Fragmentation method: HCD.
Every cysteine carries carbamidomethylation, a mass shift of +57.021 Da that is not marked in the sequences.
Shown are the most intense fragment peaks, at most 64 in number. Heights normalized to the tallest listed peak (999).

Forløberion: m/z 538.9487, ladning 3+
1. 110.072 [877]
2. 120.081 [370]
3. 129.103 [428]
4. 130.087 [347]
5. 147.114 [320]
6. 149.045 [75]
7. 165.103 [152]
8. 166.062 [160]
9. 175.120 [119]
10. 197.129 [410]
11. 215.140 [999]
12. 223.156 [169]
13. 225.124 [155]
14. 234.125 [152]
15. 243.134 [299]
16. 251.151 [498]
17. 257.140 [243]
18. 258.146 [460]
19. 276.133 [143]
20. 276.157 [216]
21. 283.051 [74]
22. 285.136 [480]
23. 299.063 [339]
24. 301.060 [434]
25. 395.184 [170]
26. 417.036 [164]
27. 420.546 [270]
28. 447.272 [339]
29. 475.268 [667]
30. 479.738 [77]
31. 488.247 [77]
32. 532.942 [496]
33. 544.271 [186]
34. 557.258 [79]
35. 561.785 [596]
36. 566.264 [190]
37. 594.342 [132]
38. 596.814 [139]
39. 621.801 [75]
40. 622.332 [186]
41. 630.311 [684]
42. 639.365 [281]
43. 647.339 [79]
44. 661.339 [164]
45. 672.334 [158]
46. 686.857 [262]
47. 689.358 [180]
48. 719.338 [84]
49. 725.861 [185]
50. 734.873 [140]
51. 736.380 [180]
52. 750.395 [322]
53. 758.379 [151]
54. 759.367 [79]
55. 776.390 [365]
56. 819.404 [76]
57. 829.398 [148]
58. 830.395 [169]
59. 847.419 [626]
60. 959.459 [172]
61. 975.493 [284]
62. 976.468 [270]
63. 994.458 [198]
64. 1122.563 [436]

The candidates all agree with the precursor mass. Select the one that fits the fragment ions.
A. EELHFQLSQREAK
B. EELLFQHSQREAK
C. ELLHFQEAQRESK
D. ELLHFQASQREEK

D. Ion matches (b and y): 3 for A, 3 for B, 11 for C and 13 for D.

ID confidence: 0.99
Interpreted peaks:
m/z 110.07: imm H
m/z 120.08: imm F
m/z 129.10: y1-H2O+
m/z 130.09: y1-NH3+
m/z 147.11: y1+
m/z 215.14: a2+
m/z 223.16: internal LH-CO
m/z 225.12: b2-H2O+
m/z 243.13: b2+
m/z 251.15: internal LH
m/z 257.14: internal HF-CO
m/z 258.15: y2-H2O+
m/z 276.16: y2+
m/z 285.14: internal HF
m/z 420.55: y10+++
m/z 475.27: b4-H2O+
m/z 479.74: y8-NH3++
m/z 488.25: y8++
m/z 532.94: precursor-H2O+++
m/z 544.27: y4-NH3+
m/z 561.79: y9++
m/z 596.81: b10-H2O++
m/z 621.80: y10-NH3++
m/z 622.33: b5-H2O+
m/z 630.31: y10++
m/z 661.34: b11-H2O++
m/z 672.33: y5-NH3+
m/z 686.86: y11++
m/z 689.36: y5+
m/z 725.86: b12-H2O++
m/z 734.87: b12++
m/z 750.40: b6-H2O+
m/z 758.38: y6-H2O+
m/z 759.37: y6-NH3+
m/z 776.39: y6+
m/z 830.40: y7-NH3+
m/z 847.42: y7+
m/z 975.49: y8+
m/z 1122.56: y9+